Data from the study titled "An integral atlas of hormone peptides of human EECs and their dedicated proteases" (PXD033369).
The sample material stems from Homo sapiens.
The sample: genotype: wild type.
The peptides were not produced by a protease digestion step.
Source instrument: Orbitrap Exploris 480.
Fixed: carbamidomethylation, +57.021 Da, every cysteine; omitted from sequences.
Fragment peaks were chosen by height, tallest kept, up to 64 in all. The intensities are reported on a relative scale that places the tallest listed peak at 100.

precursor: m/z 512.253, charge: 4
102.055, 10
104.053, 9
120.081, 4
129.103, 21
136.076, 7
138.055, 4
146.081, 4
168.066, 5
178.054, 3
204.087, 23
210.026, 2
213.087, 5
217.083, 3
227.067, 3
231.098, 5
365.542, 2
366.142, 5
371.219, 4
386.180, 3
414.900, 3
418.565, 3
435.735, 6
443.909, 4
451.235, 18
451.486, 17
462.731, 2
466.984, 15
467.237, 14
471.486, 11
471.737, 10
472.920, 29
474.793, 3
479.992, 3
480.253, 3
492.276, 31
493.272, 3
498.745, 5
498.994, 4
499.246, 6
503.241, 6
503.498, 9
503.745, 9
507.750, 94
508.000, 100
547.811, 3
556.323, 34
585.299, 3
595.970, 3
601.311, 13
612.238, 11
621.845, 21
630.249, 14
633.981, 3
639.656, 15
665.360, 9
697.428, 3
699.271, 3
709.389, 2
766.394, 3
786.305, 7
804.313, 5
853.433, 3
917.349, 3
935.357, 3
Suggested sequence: EDNRDSSMKLSFRARAY
Estimated confidence: 0.99
Theoretical neutral mass: 2044.9749 Da; Explained intensity: 72%; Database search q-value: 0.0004; Source protein: Chromogranin-A (CHGA, P10645); Protein positions: 365-381; Organism: Homo sapiens; Residues whose order the peaks leave open: N3-R4, S11-R13, A14-Y17
Annotation: 480.253 y4+, 435.735 y7++, 492.276 y8++, 556.323 y9++, 371.219 y9+++, 621.845 y10++, 414.900 y10+++, 665.360 y11++, 443.909 y11+++, 472.920 y12+++, 766.394 y13++, 601.311 y15+++, 451.235 y15++++, 639.656 y16+++, 479.992 y16++++, 630.249 b5+, 804.313 b7+, 935.357 b8+, 853.433 y7-NH3+, 547.811 y9-NH3++, 227.067 b2-H2O+, 612.238 b5-H2O+, 699.271 b6-H2O+, 786.305 b7-H2O+, 917.349 b8-H2O+, 102.055 a1+, 217.083 a2+, 507.750 parent-H2O++++, 508.000 parent-NH3++++, 386.180 internal DNR, 104.053 M immonium, 120.081 F immonium, 136.076 Y immonium, 451.486 y15++++ iso1